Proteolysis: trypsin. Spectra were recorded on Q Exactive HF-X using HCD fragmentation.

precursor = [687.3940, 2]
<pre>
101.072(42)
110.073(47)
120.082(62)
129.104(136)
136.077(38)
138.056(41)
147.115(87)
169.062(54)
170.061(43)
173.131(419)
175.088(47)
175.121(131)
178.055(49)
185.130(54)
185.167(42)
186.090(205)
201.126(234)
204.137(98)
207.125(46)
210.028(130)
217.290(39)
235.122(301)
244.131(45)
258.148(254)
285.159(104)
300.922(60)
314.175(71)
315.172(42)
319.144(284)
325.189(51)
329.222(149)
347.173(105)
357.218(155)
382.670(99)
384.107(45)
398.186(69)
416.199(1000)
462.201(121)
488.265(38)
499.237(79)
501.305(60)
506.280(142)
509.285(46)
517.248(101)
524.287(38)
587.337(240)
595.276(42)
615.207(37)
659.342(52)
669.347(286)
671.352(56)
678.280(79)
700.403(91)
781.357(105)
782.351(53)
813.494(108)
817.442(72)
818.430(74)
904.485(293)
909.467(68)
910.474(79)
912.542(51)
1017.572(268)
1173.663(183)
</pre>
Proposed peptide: TVGVISEDKIQGK
Reliability: confident, 99%
Other candidates: none in contention
Modified residues: none; Precursor error: +12.5 ppm; Intensity explained: 34%; From protein: Aldehyde-alcohol dehydrogenase (adhE, A0AB35G039); Species: Leuconostoc gelidum
Assignments:
m/z 101.072: imm Q
m/z 129.104: y1-18
m/z 147.115: y1
m/z 173.131: a2
m/z 201.126: b2
m/z 204.137: y2
m/z 258.148: b3
m/z 315.172: y3-17
m/z 329.222: a4
m/z 357.218: b4
m/z 509.285: y9(2+)
m/z 587.337: y11(2+)
m/z 904.485: y8
m/z 1017.572: y9
m/z 1173.663: y11